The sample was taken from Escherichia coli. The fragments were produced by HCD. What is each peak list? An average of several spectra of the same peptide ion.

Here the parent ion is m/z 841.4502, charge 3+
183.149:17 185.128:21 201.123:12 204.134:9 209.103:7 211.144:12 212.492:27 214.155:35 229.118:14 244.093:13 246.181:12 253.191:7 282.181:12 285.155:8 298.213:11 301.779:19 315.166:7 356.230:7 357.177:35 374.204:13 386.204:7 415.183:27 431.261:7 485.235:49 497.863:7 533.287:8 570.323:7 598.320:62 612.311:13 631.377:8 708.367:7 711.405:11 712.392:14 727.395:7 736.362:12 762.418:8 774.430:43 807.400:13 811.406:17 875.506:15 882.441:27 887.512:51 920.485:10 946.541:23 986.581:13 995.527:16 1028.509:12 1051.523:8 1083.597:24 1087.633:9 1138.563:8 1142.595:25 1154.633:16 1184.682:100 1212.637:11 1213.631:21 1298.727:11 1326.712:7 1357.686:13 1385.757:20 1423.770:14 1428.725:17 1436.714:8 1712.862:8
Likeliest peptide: [Carbamidomethyl]-IADQLIVGGGIANTFIAAQGHDVGK (tentative); IAD[Carbamidomethyl]QLIVGGGIANTFIAAQGHDVGK (tentative)
Localization is not certain.
Protein: Phosphoglycerate kinase (pgk, P0A799); Location: 207-231; Species: Escherichia coli
What each peak is under the best match:
204.134  y2
214.155  a2
285.155  int. GGGI
357.177  b3
485.235  b4
570.323  a5
598.320  b5
612.311  y6
711.405  b6
811.406  y8
882.441  y9
995.527  y10
1083.597  y22^2+
1142.595  y11
1357.686  y13
1428.725  y14
1712.862  y18